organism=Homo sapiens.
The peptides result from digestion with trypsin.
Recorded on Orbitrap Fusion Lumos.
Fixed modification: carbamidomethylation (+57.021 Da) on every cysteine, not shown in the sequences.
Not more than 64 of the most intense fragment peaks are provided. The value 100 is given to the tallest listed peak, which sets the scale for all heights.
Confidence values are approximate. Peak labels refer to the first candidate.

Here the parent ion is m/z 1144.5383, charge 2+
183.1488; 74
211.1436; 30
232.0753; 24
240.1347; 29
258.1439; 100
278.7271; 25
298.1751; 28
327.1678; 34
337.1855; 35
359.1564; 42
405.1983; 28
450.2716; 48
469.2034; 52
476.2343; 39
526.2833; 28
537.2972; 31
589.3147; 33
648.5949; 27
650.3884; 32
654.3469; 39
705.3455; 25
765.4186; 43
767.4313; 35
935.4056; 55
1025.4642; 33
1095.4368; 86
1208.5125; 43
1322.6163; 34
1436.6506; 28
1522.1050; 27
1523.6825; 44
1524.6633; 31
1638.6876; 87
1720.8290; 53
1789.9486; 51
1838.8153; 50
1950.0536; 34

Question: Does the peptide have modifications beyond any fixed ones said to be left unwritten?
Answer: Yes. Modification(s): cyclisation to pyroglutamate on the N-terminus.

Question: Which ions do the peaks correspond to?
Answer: 405.1983 = y3 +EEK; 476.2343 = y4 +A; 589.3147 = y5 +L; 935.4056 = y8 +ACD; 1095.4368 = y9 +C; 1208.5125 = y10 +L; 1436.6506 = y12 +DL; 1523.6825 = y13 +S; 1638.6876 = y14 +D; 1838.8153 = y16 +SI; 240.1347 = b2 +[-17.0265]-QK; 337.1855 = b3 +P; 450.2716 = b4 +I; 537.2972 = b5 +S; 650.3884 = b6 +I; 765.4186 = b7 +D; 258.1439 = y2-H2O; 183.1488 = int PI-CO; 211.1436 = int PI; 232.0753 = int CA; 298.1751 = int PIS; 526.2833 = int PISID

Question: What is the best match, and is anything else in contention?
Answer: [-17.0265]-QKPISIDSDLLCACDLAEEK (almost certain, 99%)

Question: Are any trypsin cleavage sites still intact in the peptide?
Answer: There are none.